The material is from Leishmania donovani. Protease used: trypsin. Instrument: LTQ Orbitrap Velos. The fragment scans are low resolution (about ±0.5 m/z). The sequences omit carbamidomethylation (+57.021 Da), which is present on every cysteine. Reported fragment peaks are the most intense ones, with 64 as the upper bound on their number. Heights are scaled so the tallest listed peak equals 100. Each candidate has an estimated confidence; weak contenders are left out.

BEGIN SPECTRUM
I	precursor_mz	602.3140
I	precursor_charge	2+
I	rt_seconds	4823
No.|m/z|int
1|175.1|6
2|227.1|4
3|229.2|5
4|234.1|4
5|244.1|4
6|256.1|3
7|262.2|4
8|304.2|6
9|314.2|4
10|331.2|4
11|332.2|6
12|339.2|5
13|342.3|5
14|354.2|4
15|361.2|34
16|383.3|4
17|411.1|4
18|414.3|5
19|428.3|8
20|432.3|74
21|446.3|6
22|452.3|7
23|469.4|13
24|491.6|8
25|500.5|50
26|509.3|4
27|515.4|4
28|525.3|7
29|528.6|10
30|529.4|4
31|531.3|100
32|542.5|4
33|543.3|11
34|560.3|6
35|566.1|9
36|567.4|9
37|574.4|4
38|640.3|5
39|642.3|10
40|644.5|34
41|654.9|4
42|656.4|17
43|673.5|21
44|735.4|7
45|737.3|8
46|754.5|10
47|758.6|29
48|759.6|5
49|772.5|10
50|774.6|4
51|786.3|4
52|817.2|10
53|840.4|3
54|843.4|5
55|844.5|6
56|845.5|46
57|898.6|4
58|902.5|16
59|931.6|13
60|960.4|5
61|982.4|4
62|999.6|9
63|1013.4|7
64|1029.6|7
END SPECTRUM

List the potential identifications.
FGPGSNIVAGER
ID confidence: near certain
Lower-ranked matches: none close

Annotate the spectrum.
y1 +R 175.1 | y2 +E 304.2 | y3 +G 361.2 | y4 +A 432.3 | y5 +V 531.3 | y6 +I 644.5 | y7 +N 758.6 | y8 +S 845.5 | y9 +G 902.5 | y10 +P 999.6 | y10^2 500.5 | b5 446.3 | b6 +N 560.3 | b7 +I 673.5 | b8 +V 772.5 | b11 +AGE 1029.6 | y10-H2O^2 491.6 | b5-H2O 428.3 | b6-NH3 543.3 | b7-NH3 656.4 | b8-H2O 754.5 | a4 331.2 | y7 13C 759.6